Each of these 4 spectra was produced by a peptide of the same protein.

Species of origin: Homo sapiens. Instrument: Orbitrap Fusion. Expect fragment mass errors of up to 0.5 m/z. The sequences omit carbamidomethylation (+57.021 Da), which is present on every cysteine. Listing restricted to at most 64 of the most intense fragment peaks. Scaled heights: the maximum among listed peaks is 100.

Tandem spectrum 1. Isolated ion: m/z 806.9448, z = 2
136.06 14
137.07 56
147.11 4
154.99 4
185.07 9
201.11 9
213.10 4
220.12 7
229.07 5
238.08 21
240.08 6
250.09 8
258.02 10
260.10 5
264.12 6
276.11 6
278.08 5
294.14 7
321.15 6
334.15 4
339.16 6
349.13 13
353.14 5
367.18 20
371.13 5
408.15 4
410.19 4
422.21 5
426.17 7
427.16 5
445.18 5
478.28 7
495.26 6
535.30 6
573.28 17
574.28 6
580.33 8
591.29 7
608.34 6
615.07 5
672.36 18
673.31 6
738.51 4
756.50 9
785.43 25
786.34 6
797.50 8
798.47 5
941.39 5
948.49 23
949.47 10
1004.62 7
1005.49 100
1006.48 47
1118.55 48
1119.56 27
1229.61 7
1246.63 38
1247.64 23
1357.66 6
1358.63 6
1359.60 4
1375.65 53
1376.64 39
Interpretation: TK[Label:13C(6)15N(2)]EQLGYIVFSGPR[Label:13C(6)15N(4)]
Match confidence: 99%
Matched peaks: 136.06 (imm. Y); 185.07 (y1); 220.12 (b2-H2O); 238.08 (b2); 264.12 (y2-H2O); 321.15 (y3-H2O); 349.13 (b3-H2O); 367.18 (b3); 408.15 (y4-H2O); 426.17 (y4); 478.28 (b4-NH3); 495.26 (b4); 573.28 (y5); 574.28 (y5 M+1); 580.33 (a5); 591.29 (b5-NH3); 608.34 (b5); 672.36 (y6); 673.31 (y6 M+1); 756.50 (y13(2+)); 785.43 (y7); 786.34 (y7 M+1); 941.39 (b8); 948.49 (y8); 949.47 (y8 M+1); 1005.49 (y9); 1006.48 (y9 M+1); 1118.55 (y10); 1119.56 (y10 M+1); 1229.61 (y11-NH3); 1246.63 (y11); 1247.64 (y11 M+1); 1357.66 (y12-H2O); 1358.63 (y12-NH3); 1359.60 (y12-NH3 M+1); 1375.65 (y12); 1376.64 (y12 M+1)

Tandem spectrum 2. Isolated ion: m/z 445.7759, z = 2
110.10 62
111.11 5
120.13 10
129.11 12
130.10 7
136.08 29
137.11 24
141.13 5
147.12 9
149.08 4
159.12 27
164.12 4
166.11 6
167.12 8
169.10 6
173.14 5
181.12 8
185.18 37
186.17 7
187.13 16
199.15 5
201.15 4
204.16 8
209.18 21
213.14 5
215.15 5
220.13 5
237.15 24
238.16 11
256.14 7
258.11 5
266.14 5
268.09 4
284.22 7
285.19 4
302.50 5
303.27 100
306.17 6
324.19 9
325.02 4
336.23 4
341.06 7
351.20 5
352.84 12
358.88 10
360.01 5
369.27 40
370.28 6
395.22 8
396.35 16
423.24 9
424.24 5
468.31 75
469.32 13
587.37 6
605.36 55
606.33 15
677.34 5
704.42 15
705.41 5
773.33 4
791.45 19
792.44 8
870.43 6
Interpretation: VSVHVLAR[Label:13C(6)15N(4)]
Match confidence: 99%
Matched peaks: 110.10 (imm. H); 159.12 (a2); 167.12 (y1-H2O); 169.10 (b2-H2O); 185.18 (y1); 187.13 (b2); 256.14 (y2); 258.11 (a3); 268.09 (b3-H2O); 303.27 (y5(2+)); 351.20 (y3-H2O); 352.84 (y6(2+)); 369.27 (y3); 370.28 (y3 M+1); 395.22 (a4); 396.35 (y7(2+)); 423.24 (b4); 468.31 (y4); 469.32 (y4 M+1); 587.37 (y5-H2O); 605.36 (y5); 606.33 (y5 M+1); 704.42 (y6); 705.41 (y6 M+1); 791.45 (y7); 792.44 (y7 M+1)

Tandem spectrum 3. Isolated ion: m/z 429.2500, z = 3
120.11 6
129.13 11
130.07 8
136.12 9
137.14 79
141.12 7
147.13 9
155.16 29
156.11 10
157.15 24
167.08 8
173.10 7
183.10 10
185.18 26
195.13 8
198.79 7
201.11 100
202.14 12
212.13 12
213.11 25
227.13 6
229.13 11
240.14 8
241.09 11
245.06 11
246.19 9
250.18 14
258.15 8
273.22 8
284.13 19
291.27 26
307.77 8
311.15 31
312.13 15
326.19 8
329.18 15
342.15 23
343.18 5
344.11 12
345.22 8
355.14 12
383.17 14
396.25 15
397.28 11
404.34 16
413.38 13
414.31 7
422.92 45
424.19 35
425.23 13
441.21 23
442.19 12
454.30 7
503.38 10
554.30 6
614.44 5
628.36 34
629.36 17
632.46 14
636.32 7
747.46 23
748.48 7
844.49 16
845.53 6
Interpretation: QEAIPDEVIK[Label:13C(6)15N(2)]K[Label:13C(6)15N(2)]
Match confidence: 99%
Matched peaks: 137.14 (y1-H2O); 155.16 (y1); 240.14 (b2-H2O); 241.09 (b2-NH3); 250.18 (y6(3+)); 258.15 (b2); 273.22 (y2-H2O); 291.27 (y2); 307.77 (y5-H2O(2+)); 311.15 (b3-H2O); 329.18 (b3); 383.17 (b7-H2O(2+)); 404.34 (y3); 422.92 (y7(2+)); 424.19 (b4-H2O); 503.38 (y4); 614.44 (y5-H2O); 632.46 (y5); 636.32 (b6-H2O); 747.46 (y6); 748.48 (y6 M+1); 844.49 (y7); 845.53 (y7 M+1)

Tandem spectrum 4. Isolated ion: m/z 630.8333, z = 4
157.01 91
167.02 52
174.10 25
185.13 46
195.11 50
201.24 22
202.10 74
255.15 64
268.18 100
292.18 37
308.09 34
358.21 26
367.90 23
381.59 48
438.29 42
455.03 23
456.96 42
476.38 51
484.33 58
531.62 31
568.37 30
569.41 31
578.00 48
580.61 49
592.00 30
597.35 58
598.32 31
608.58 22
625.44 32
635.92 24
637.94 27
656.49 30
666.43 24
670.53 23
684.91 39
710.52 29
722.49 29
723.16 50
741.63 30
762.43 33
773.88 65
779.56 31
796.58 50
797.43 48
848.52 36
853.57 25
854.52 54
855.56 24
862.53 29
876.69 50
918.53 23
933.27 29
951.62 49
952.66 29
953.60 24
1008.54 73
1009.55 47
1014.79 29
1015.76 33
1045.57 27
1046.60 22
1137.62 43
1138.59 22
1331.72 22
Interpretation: SNPGHYLGHLIGHEGPGSLLSELK[Label:13C(6)15N(2)]
Match confidence: 99%
Matched peaks: 174.10 (a2); 202.10 (b2); 268.18 (y2); 484.33 (y4); 597.35 (y5); 637.94 (y12(2+)); 666.43 (y13(2+)); 710.52 (y6); 722.49 (y20(3+)); 723.16 (y14(2+)); 741.63 (y21(3+)); 773.88 (y22(3+)); 779.56 (y15(2+)); 853.57 (b17-H2O(2+)); 854.52 (y8); 855.56 (y8 M+1); 862.53 (b17(2+)); 876.69 (y17(2+)); 933.27 (y18(2+)); 951.62 (y9); 952.66 (y9 M+1); 1008.54 (y10); 1009.55 (y10 M+1); 1014.79 (y19(2+)); 1137.62 (y11); 1138.59 (y11 M+1); 1331.72 (y13)

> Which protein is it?
Insulin-degrading enzyme (IDE, P14735).

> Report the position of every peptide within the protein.
SNPGHYLGHLIGHEGPGSLLSELK (328-351), QEAIPDEVIKK (502-512), TKEQLGYIVFSGPR (825-838), VSVHVLAR (954-961).

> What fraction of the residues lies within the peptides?
The peptides include 57 of the 1019 residues of the protein (6%).